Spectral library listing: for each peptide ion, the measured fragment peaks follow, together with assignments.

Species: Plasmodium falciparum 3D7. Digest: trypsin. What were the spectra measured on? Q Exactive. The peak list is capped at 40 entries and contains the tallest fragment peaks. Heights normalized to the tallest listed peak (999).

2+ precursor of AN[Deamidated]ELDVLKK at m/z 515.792
120.079	125	?
129.102	585	y1-H2O
130.087	226	y1-NH3
136.076	149	?
141.066	396	?
147.113	328	y1
159.077	320	a2
187.071	781	b2
200.139	72	?
215.103	91	DV internal
217.082	122	N[Deamidated]E-CO internal
242.186	239	LK internal
245.077	238	N[Deamidated]E internal
257.198	55	y2-H2O
260.196	61	?
275.209	264	y2
316.113	425	b3
328.187	130	LDV internal
340.151	68	N[Deamidated]EL-H2O internal
358.161	140	N[Deamidated]EL internal
383.191	52	?
388.292	274	y3
411.227	55	?
414.208	76	?
422.762	93	y7(2+)
424.631	51	?
439.224	72	?
445.267	56	?
457.229	65	ELDV internal
487.359	292	y4
544.229	55	b5
602.387	999	y5
715.473	655	y6
756.376	74	b7
826.498	932	y7-H2O
844.513	505	y7
906.990	63	?
946.906	64	?
959.550	556	y8
1030.581	880	p
Estimated probability: 99%

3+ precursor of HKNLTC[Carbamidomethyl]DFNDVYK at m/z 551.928
120.078	203	imm F
129.102	654	y1-H2O
130.086	389	y1-NH3
133.043	56	imm C(cam)
136.076	706	imm Y
147.113	560	y1
159.113	232	?
175.119	91	?
186.088	59	?
187.108	153	?
212.829	59	?
230.079	58	?
233.150	201	?
261.163	133	?
266.157	261	b2
274.669	331	?
276.067	101	C[Carbamidomethyl]D internal
283.675	598	?
288.667	134	b5-H2O(2+)
292.165	69	y2-H2O
310.175	677	y2
312.117	76	?
329.147	180	NDV internal
334.046	81	?
357.773	96	?
363.688	98	?
377.143	97	DFN internal
394.774	95	?
409.247	143	y3
470.261	166	?
524.273	135	y4
541.007	109	?
545.925	129	p-H2O(3+)
638.314	279	y5
663.787	137	b11-H2O(2+)
785.381	246	y6
877.453	177	?
900.405	706	y7
915.421	167	?
1245.532	999	b10
Estimated probability: 99%

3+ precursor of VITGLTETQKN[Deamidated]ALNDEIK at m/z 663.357
129.094	37	?
130.087	28	y1-NH3
136.075	13	?
147.113	109	y1
151.754	10	?
155.119	12	?
156.800	11	?
157.003	16	?
159.077	36	TG internal
185.165	882	a2
201.122	14	?
213.160	270	b2
215.138	31	IT internal
242.186	15	y2-H2O
245.077	19	DE internal
254.149	20	ITG-H2O internal
260.197	104	y2
272.161	70	ITG internal
314.209	40	b3
371.230	37	b4
389.240	24	y3
420.519	25	?
464.253	24	?
618.308	46	y5
693.352	26	y12-H2O(2+)
694.333	36	?
695.346	29	?
753.381	32	?
802.422	151	?
837.931	187	y15(2+)
879.932	37	?
889.462	24	?
917.460	225	y8
974.477	54	?
1045.554	96	y9
1046.544	39	?
1504.751	101	y13
1775.898	999	y16
Estimated probability: 98%